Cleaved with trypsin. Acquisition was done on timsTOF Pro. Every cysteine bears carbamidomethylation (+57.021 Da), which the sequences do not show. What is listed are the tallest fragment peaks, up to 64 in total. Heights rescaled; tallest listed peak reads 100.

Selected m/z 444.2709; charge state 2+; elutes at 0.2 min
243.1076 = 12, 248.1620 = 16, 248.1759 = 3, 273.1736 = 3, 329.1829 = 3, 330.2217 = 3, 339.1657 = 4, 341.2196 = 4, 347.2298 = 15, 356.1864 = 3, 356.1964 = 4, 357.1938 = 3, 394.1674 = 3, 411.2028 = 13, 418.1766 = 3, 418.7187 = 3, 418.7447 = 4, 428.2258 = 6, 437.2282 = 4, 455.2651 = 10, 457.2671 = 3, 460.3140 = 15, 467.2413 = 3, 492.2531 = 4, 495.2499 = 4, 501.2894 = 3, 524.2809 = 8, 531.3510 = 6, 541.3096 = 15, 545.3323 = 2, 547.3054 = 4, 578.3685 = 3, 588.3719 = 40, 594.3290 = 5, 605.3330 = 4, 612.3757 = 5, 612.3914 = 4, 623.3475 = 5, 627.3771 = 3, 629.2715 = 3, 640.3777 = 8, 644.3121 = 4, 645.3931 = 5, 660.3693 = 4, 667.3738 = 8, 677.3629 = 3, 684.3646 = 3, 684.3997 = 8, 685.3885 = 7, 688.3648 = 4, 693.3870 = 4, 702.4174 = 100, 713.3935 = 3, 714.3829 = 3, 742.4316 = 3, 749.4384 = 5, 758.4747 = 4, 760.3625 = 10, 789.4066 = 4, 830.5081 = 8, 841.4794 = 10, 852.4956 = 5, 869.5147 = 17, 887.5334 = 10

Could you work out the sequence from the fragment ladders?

Precursor m/z = 444.2709, charge = 2+, neutral mass = 886.527 Da.

Series: y; read from: C-terminus; start: water plus a proton (19.018):
y2 248.1620: +229.1442 = maybe K + T; order not shown
y3 347.2298: +99.0678 = V
y4 460.3140: +113.0842 = L/I
y5 531.3510: +71.0370 = A
y6 588.3719: +57.0209 = G
y7 702.4174: +114.0455 = N
y8 830.5081: +128.0907 = K
End of the y ladder to MH+: 57.03 = G

Reading the b ions from the N-terminus, with a proton (1.007) as the start:
b 428.2258: +427.2185 = an unresolved gap
b 541.3096: +113.0838 = L/I
b 640.3777: +99.0681 = V
End of the b ladder to MH+ - H2O: 229.15 = maybe K + T; order not shown

Putting the steps together: GKNGALV[gap 229.1442]. This is not a full sequence. L is written for L/I.

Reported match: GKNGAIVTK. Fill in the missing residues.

Gap 229.1442 -> TK (229.143)
Total: 886.524 Da calculated, 886.527 Da from the precursor.

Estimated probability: 0.99
Explained peaks: 248.1620 is y2 | 347.2298 is y3 | 460.3140 is y4 | 531.3510 is y5 | 588.3719 is y6 | 702.4174 is y7 | 830.5081 is y8 | 428.2258 is b5 | 541.3096 is b6 | 640.3777 is b7 | 684.3997 is y7-H2O | 685.3885 is y7-NH3 | 411.2028 is b5-NH3 | 524.2809 is b6-NH3 | 623.3475 is b7-NH3 | 887.5334 is prec | 243.1076 is internal NGA | 341.2196 is internal GAIV | 356.1964 is internal NGAI